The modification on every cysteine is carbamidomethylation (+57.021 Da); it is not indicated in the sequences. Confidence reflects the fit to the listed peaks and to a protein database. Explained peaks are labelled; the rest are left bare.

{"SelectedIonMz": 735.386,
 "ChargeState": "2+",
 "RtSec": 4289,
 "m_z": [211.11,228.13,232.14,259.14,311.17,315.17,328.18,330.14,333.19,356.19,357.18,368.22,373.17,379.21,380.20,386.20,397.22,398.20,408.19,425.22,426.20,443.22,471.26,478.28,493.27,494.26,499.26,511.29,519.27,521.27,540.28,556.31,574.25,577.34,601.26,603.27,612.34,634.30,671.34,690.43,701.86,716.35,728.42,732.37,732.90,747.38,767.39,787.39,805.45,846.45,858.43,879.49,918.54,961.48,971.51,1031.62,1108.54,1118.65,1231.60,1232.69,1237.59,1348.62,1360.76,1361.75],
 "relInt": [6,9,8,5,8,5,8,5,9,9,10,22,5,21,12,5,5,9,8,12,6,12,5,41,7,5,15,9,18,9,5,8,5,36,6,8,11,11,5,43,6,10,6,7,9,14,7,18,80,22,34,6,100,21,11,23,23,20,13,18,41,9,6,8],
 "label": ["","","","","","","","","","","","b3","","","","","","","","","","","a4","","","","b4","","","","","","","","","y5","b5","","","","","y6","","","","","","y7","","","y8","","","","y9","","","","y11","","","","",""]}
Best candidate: (+26)-LVEMIAALPDSER
Probability correct: 40%
Precursor neutral mass: 1468.757 Da

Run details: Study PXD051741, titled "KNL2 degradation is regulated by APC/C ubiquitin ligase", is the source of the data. Species: Arabidopsis thaliana. GS-tagged KNL2 was affinity-purified on IgG magnetic beads from PSB-D cell extracts, separated by SDS-PAGE, and the gel lanes were sliced and digested in-gel with trypsin. Peptides were run on a C18 nanoLC coupled to a maXis plus UHR-QTOF with DDA and CID. Recorded for this sample: extract: IgG bead affinity purification, in-gel tryptic digest. Protease for the digest: trypsin. Note that the instrument was maXis.